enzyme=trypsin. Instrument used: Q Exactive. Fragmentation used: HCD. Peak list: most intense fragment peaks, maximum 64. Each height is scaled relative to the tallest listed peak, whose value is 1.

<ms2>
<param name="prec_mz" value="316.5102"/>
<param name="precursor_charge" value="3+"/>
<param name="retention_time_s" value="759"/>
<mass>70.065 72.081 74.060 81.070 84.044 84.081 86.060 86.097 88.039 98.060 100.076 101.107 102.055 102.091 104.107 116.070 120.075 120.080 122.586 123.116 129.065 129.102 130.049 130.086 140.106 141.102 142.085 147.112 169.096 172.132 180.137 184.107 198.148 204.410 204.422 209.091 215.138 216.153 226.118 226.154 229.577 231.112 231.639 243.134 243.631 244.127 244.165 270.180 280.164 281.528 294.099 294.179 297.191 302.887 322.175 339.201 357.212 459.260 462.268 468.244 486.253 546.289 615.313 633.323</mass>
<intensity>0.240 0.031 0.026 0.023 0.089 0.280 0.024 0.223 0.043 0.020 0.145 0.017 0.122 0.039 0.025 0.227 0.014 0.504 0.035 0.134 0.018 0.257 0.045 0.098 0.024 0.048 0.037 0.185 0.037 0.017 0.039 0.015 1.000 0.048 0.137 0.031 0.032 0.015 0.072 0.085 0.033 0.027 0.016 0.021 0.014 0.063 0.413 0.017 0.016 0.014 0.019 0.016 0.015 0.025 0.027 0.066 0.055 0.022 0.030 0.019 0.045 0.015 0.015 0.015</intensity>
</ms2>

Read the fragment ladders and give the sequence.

A precursor at m/z 316.5102 with charge 3+ means a neutral mass of 946.509 Da.

In the y series, reading runs from the C-terminus and begins at water plus a proton (19.018):
y1 147.112: +128.094 = K
y2 244.165: +97.053 = P
y4 462.268: +218.103 = a gap that fits A + F (order open)
How far from the last y ion to MH+? 485.25 = an unassigned stretch

Here is the b series, read from the N-terminus and starting from a proton (1.007):
b2 244.127: +243.120 = a gap that fits D + K, or G + W, or R + S (order open)
b3 357.212: +113.085 = L/I
b4 486.253: +129.041 = E
b5 633.323: +147.070 = F
From the last b ion to the whole peptide (MH+, less water): 296.18 = an unassigned stretch

From b 633.323, y 244.165 and the neutral mass: 71.04 = A

From these steps alone: <243.120>LEFAPK. L = Leu or Ile.

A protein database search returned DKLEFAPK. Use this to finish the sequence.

DK accounts for the 243.120 gap (calc. 243.122).
The peptide's calculated mass is 946.512 Da.

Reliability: secure, 99%
Assignments: immonium P (70.065), y(1)++ (74.060), immonium E-H2O (84.044), immonium K-NH3 (84.081), immonium L/I (86.097), a(1) (88.039), immonium K (101.107), immonium E (102.055), immonium F (120.080), y(2)++ (122.586), y(1)-H2O (129.102), y(1)-NH3 (130.086), y(1) (147.112), b(2)-H2O (226.118), y(2)-H2O (226.154), y(4)++ (231.639), b(4)++ (243.631), b(2) (244.127), y(2) (244.165), y(3)-H2O (297.191), b(3)-H2O (339.201), b(3) (357.212), y(4) (462.268), b(4)-H2O (468.244), b(4) (486.253), b(5)-H2O (615.313), b(5) (633.323)